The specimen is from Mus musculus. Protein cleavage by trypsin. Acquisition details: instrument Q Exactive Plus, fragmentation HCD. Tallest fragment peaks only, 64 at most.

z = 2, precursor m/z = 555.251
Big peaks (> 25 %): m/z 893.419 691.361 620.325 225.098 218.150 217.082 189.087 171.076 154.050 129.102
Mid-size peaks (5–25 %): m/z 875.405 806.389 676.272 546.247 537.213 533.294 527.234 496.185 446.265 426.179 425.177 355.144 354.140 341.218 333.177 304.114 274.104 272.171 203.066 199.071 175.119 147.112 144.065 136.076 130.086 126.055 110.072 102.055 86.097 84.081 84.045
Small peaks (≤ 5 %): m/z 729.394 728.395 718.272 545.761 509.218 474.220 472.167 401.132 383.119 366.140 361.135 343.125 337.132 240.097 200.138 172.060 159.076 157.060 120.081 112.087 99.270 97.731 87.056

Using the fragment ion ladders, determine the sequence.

Since the precursor at m/z 555.251 has charge 2+, its neutral mass is 1108.487 Da.

Beginning at water plus a proton (19.018), read the y ions from the C-terminus:
y1 147.112: +128.094 = K
y2 218.150: +71.038 = A
y3 333.177: +115.027 = D
y4 446.265: +113.088 = L/I
y5 533.294: +87.029 = S
y6 620.325: +87.031 = S
y7 691.361: +71.036 = A
y8 806.389: +115.028 = D
y9 893.419: +87.030 = S
Subtracting the last y ion from MH+: 216.08 = a gap that fits D + T, or E + S (order open)

b-ion ladder, read starting at the N-terminus, from a single proton (1.007):
b2 217.082: +216.075 = a gap that fits D + T, or E + S (order open)
b3 304.114: +87.032 = S

Combined: [gap 216.075]SDASSLDAK. These steps give only the mass of each gap. Each L may be isoleucine.

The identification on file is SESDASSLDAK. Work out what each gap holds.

The gap of 216.075 is SE, calculated 216.075.
Calculated mass 1108.488 Da; observed 1108.487 Da.

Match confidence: near certain, 99%
Identified fragments:
147.112  y1
218.150  y2
333.177  y3
446.265  y4
533.294  y5
620.325  y6
691.361  y7
806.389  y8
893.419  y9
217.082  b2
304.114  b3
129.102  y1-H2O
130.086  y1-NH3
200.138  y2-H2O
875.405  y9-H2O
199.071  b2-H2O
401.132  b4-H2O
472.167  b5-H2O
189.087  a2
546.247  precursor-H2O²⁺
159.076  int AS
203.066  int SD
274.104  int SDA
361.135  int SDAS
84.045  imm. E-H2O
84.081  imm. K-NH3
86.097  imm. L/I
102.055  imm. E